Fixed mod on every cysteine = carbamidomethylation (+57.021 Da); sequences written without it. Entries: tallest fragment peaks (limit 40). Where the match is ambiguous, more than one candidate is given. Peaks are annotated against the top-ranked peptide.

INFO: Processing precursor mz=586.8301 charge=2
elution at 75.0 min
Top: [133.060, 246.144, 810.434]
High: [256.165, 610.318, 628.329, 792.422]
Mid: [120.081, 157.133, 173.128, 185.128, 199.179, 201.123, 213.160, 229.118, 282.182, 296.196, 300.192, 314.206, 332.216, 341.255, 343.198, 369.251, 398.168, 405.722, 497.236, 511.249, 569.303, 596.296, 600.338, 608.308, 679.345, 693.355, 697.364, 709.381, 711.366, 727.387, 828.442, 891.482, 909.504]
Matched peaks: 133.060 is y1 +N, 246.144 is y2 +L, 185.128 is b2 +LA, 628.329 is b7, 828.442 is b9 +VT, 229.118 is y2-NH3, 511.249 is b6-H2O, 610.318 is b7-H2O, 709.381 is b8-H2O, 810.434 is b9-H2O, 909.504 is b10-H2O, 157.133 is a2, 173.128 is internal TV-CO, 201.123 is internal TV, 213.160 is internal VL, 282.182 is internal TVV-H2O, 296.196 is internal TVL-H2O, 300.192 is internal TVV, 314.206 is internal TVL
Proposed peptide: LAGEGTVVTVLN (99%)
Modifications: none
Chemical formula: C51H89N13O18
Mass error: +0.7 ppm
Share of listed intensity explained: 62%
Backbone bonds with an ion: 5 of 11
Peptide ends: one end was not made by the enzyme

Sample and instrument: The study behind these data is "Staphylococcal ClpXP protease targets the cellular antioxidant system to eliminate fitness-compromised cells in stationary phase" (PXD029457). The sample originates from Staphylococcus aureus. The protease used was trypsin. The experiment used Orbitrap Fusion Lumos as its mass spectrometer.